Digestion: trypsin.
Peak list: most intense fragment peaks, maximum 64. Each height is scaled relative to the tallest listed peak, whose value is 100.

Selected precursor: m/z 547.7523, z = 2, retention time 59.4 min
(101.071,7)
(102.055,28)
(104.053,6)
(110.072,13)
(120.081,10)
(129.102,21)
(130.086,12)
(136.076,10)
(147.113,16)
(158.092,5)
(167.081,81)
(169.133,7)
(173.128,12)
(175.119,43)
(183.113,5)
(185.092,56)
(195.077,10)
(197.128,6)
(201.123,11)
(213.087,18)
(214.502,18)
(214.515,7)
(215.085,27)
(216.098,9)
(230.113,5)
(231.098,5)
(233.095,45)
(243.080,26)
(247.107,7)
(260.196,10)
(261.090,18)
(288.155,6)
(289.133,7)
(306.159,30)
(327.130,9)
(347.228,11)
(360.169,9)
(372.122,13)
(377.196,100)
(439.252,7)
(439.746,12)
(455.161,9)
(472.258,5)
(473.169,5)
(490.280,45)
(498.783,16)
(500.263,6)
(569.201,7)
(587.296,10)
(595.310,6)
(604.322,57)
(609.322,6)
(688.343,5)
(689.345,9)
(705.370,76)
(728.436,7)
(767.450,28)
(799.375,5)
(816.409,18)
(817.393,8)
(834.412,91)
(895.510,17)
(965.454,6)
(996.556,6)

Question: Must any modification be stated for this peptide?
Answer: No modification to report.

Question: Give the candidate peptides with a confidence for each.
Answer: EMETNIAMR
Reliability: 0.99
Alternatives: none

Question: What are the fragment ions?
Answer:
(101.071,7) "?"
(102.055,28) "a(1)"
(104.053,6) "imm. M"
(110.072,13) "?"
(120.081,10) "?"
(129.102,21) "?"
(130.086,12) "?"
(136.076,10) "?"
(147.113,16) "?"
(158.092,5) "y(1)-NH3"
(167.081,81) "?"
(169.133,7) "?"
(173.128,12) "?"
(175.119,43) "y(1)"
(183.113,5) "?"
(185.092,56) "?"
(195.077,10) "?"
(197.128,6) "?"
(201.123,11) "?"
(213.087,18) "internal ET-H2O"
(214.502,18) "?"
(214.515,7) "?"
(215.085,27) "?"
(216.098,9) "internal TN"
(230.113,5) "?"
(231.098,5) "internal ET"
(233.095,45) "a(2)"
(243.080,26) "b(2)-H2O"
(247.107,7) "?"
(260.196,10) "?"
(261.090,18) "b(2)"
(288.155,6) "?"
(289.133,7) "y(2)-NH3"
(306.159,30) "y(2)"
(327.130,9) "?"
(347.228,11) "?"
(360.169,9) "y(3)-NH3"
(372.122,13) "b(3)-H2O"
(377.196,100) "y(3)"
(439.252,7) "?"
(439.746,12) "?"
(455.161,9) "?"
(472.258,5) "?"
(473.169,5) "b(4)-H2O"
(490.280,45) "y(4)"
(498.783,16) "?"
(500.263,6) "?"
(569.201,7) "?"
(587.296,10) "y(5)-NH3"
(595.310,6) "?"
(604.322,57) "y(5)"
(609.322,6) "?"
(688.343,5) "y(6)-NH3"
(689.345,9) "?"
(705.370,76) "y(6)"
(728.436,7) "?"
(767.450,28) "?"
(799.375,5) "?"
(816.409,18) "y(7)-H2O"
(817.393,8) "y(7)-NH3"
(834.412,91) "y(7)"
(895.510,17) "?"
(965.454,6) "y(8)"
(996.556,6) "?"

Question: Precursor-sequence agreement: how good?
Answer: The theoretical value, m/z 547.7521, yields a relative error of +0.4 ppm.

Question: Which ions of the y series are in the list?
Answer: y1, y2, y3, y4, y5, y6, y7 and y8.